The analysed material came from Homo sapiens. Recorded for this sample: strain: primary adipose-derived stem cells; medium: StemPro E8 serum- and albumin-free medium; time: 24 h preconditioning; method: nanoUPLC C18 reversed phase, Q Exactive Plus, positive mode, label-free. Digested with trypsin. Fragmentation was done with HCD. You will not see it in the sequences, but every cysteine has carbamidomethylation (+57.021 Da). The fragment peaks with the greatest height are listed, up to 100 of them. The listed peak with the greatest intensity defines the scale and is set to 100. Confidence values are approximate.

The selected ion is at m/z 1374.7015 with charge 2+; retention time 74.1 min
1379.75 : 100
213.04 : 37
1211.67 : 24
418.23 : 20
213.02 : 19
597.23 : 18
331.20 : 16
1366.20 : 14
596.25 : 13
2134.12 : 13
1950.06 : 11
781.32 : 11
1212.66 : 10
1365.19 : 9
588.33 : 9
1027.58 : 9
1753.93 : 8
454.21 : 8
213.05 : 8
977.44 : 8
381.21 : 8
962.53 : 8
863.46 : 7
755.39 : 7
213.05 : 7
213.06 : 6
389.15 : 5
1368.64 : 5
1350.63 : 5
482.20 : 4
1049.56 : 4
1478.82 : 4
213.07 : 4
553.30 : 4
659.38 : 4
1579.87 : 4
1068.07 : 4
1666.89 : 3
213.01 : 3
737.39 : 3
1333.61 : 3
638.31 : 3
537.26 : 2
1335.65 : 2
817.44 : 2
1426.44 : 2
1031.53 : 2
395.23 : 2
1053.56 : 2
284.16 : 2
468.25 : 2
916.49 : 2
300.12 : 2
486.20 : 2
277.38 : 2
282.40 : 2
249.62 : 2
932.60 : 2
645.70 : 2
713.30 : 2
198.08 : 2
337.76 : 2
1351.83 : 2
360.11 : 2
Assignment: QPSWDPSPVSSTVPAPSPLSAAAVSPSK at M+1
How sure: 90%
Formula: C122H191N31O41
Calculated monoisotopic mass: 2746.3814 Da
Protein: Reticulon-4 (RTN4, Q9NQC3)
Location: 105-132
Taxon: Homo sapiens
Peak labels:
m/z 331.20: y3
m/z 418.23: y4
m/z 588.33: y6
m/z 659.38: y7
m/z 817.44: y9
m/z 1027.58: y11
m/z 1211.67: y13
m/z 1379.75: y15
m/z 1478.82: y16
m/z 1579.87: y17
m/z 1666.89: y18
m/z 1753.93: y19
m/z 1950.06: y21
m/z 2134.12: y23
m/z 1368.64: b13
m/z 482.20: b4-NH3
m/z 596.25: b5-H2O
m/z 597.23: b5-NH3
m/z 781.32: b7-NH3
m/z 977.44: b9-NH3
m/z 1350.63: b13-H2O
m/z 1365.19: p-H2O(2+)
m/z 284.16: int(SPV)
m/z 300.12: int(DPS)
m/z 381.21: int(PSPV)
m/z 389.15: int(SWD)
m/z 395.23: int(PSPL)
m/z 468.25: int(PSPVS)
m/z 486.20: int(PSWD)
m/z 553.30: int(PSPLSA)